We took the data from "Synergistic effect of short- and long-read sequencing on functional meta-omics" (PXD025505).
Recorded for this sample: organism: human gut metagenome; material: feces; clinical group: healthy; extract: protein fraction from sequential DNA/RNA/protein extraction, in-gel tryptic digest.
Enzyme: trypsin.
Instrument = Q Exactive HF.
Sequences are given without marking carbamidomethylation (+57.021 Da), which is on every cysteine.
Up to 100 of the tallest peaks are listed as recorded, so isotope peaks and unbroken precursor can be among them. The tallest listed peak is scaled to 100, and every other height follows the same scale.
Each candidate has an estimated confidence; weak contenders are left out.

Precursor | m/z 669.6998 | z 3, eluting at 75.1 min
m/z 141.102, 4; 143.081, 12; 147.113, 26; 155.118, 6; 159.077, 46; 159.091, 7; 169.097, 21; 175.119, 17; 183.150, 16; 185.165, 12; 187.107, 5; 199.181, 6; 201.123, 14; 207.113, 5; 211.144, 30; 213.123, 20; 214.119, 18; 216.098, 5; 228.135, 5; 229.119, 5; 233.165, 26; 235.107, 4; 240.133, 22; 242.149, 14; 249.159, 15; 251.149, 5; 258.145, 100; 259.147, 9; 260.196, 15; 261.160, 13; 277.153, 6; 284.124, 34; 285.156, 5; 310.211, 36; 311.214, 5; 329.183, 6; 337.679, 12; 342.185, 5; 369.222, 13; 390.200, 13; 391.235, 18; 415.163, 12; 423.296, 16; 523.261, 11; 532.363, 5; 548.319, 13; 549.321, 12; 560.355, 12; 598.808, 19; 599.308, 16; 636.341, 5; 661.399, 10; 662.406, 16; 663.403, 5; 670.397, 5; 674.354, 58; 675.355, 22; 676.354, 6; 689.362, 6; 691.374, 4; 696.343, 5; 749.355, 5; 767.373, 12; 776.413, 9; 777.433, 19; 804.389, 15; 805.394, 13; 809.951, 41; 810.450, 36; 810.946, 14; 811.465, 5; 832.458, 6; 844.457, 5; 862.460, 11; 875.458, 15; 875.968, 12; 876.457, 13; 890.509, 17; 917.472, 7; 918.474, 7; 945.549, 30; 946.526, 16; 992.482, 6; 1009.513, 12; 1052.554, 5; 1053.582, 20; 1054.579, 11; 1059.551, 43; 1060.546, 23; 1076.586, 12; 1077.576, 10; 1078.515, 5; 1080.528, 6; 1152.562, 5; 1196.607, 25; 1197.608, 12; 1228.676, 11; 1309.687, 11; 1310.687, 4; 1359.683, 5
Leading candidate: TGVMPLVLHGGTGIPADMIK, probability 0.99
Molecular formula: C89H151N23O25S2 | Error: +4.1 ppm | Explained intensity: 51% | Bonds covered: 11 of 19 | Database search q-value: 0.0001 | Measured neutral mass: 2006.078 Da | Order not shown by the fragments: T1-G2, P5-V7, G10-T12, G13-I14, P15-D17
Fragment matches:
258.15,b3
674.35,y6
159.08,b2
1059.55,y11
809.95,y16²⁺
310.21,int. PLV
810.45,y16²⁺+i
284.12,int. PAD
147.11,y1
1196.61,y12
1060.55,y11+i
675.36,y6+i
240.13,b3-H2O
598.81,y12²⁺
391.24,y3
599.31,y12²⁺+i
423.30,int. PLVL
875.46,y17²⁺
260.20,y2
810.95,y16²⁺+2i
337.68,y6²⁺
415.16,int. PADM
1197.61,y12+i
560.36,int. PLVLH
1309.69,y13
259.15,b3+i
329.18,int. GTGI
676.35,y6+2i
844.46,y8
811.47,b8
216.10,int. GGT
342.19,int. MPL
311.21,int. PLV+i
1310.69,y13+i